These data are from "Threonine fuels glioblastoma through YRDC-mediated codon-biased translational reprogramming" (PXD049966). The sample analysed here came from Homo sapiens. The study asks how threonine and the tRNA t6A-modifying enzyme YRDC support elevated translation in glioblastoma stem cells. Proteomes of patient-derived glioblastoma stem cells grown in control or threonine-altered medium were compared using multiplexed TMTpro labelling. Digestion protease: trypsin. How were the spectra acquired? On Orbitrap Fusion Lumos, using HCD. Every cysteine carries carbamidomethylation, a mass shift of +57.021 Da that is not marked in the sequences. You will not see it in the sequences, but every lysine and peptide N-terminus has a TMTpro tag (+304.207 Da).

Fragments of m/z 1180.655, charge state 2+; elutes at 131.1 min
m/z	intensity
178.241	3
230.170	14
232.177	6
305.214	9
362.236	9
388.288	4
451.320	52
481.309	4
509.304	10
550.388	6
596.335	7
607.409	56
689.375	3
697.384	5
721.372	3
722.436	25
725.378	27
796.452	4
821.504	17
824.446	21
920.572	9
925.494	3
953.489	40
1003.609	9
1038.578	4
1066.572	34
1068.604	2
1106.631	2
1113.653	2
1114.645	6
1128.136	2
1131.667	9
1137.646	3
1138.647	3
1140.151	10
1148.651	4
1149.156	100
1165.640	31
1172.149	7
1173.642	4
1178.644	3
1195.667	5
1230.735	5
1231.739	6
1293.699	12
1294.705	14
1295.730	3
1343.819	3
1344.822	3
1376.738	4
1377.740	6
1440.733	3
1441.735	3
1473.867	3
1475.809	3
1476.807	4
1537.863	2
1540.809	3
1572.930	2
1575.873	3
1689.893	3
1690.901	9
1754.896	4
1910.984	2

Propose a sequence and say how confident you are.
GFSEVELVQM[+15.9949]VVDGVK
Confidence: 0.99

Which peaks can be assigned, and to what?
  607.409 y3
  451.320 y1
  953.489 b6
  1066.572 b7
  1165.640 b8
  725.378 b4
  722.436 y4
  824.446 b5
  821.504 y5
  1294.705 b9 iso1
  1293.699 b9
  509.304 b2
  1131.667 y8-64
  305.214 cleaved tag
  362.236 b1
  1003.609 y7-64
  920.572 y6
  1172.149 prec-17^2
  596.335 b3
  1231.739 y9-64 iso1
  550.388 y2
  1377.740 b10-64 iso1
  697.384 a4
  1195.667 y8
  1230.735 y9-64
  1476.807 b11-64 iso1
  1148.651 prec-64^2
  796.452 a5
  481.309 a2
  1376.738 b10-64
  1038.578 a7
  1689.893 b13-64
  1441.735 b10 iso1
  1138.647 a8 iso1
  1344.822 y10-64 iso1
  1178.644 y8-17
  925.494 a6
  1440.733 b10
  1137.646 a8
  1475.809 b11-64
  1343.819 y10-64

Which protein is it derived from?
Creatine kinase B-type (CKB, P12277), residues 343 to 358.